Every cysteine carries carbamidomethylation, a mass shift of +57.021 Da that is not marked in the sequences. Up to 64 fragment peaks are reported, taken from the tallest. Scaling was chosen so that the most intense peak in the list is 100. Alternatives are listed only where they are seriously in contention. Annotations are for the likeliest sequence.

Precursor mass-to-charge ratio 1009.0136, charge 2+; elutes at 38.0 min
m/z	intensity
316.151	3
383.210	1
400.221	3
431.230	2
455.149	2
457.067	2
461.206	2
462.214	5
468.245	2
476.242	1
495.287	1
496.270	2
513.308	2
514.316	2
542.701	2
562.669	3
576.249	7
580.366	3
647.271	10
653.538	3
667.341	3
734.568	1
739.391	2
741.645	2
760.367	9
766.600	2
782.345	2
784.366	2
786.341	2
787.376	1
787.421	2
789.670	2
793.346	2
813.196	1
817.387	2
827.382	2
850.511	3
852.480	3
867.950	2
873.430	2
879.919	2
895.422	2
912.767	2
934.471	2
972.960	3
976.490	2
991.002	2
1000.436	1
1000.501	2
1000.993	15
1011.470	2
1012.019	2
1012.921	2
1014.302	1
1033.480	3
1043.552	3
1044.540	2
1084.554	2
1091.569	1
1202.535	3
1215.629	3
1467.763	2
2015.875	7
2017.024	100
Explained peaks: 461.206 -> y4+, 647.271 -> y6+ +AD, 760.367 -> y7+ +I, 873.430 -> y8+ +I, 1215.629 -> y11+ +QLT, 400.221 -> b4+, 513.308 -> b5+ +L, 1043.552 -> b10+, 879.919 -> y17-NH3++, 495.287 -> b5-H2O+, 496.270 -> b5-NH3+, 1000.501 -> precursor-NH3++, 2017.024 -> precursor+
Best candidate: IQGTLSDSQLTIIADGDNR (prob. 90%)
Modifications: none; Mass error: +0.1 ppm; Intensity explained: 52%; Bonds covered: 8 of 18; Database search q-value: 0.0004; Protein match: Translocation and assembly module TamB C-terminal domain-containing protein (CCNA_01676, A0A0H3C8I6); Position in protein: 904-922; Protein's organism: Caulobacter vibrioides; Stretches of unproven order: I1-T4, S6-S8, Q9-L10, A14-D15, G16-R19

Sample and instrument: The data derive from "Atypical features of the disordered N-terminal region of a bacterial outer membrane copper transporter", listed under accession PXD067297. Species sampled: Caulobacter vibrioides NA1000. Sample conditions: strain: NA1000; medium: PYE. Peptides were produced with trypsin as the protease. What were the spectra measured on? timsTOF Pro.